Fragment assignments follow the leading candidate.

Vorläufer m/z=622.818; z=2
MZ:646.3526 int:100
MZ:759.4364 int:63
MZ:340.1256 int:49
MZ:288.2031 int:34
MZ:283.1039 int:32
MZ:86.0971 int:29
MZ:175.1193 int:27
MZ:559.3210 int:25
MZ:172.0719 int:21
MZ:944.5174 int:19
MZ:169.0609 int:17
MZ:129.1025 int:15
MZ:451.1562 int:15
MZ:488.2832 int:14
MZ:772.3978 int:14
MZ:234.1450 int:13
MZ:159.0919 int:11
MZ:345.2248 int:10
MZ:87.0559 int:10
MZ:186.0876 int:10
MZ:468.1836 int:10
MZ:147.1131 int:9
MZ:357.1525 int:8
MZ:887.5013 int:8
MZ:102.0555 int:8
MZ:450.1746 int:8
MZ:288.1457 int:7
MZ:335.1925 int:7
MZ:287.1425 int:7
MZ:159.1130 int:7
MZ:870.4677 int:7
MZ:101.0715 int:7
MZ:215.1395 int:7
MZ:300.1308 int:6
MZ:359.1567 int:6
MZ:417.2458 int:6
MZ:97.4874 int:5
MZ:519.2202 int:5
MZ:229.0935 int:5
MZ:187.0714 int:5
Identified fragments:
175.1193,y1
288.2031,y2
417.2458,y3
488.2832,y4
559.3210,y5
646.3526,y6
759.4364,y7
887.5013,y8
944.5174,y9
187.0714,b2
870.4677,y8-NH3
169.0609,b2-H2O
283.1039,b3-H2O
340.1256,b4-H2O
468.1836,b5-H2O
102.0555,a1
172.0719,int GN
186.0876,int GQ
229.0935,int GNG
300.1308,int NGQ
357.1525,int GNGQ
359.1567,int SAAE
86.0971,imm(L/I)
87.0559,imm(N)
101.0715,imm(Q)
Hits: {"EGNGQISAAELR": "99%"}
Monoisotopic mass: 1243.6157 Da | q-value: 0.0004 | Observed mass: 1243.621 Da | Residues the ladder does not order: E1-G2

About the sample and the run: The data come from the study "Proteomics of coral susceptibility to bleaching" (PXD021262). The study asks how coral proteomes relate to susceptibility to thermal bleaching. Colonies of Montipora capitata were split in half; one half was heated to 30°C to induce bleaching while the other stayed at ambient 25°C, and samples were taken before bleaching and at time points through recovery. The sample: organism: Montipora capitata; material: coral tissue and skeletal matrix. The proteins had been digested by trypsin. Instrument: Q Exactive; fragmentation: HCD.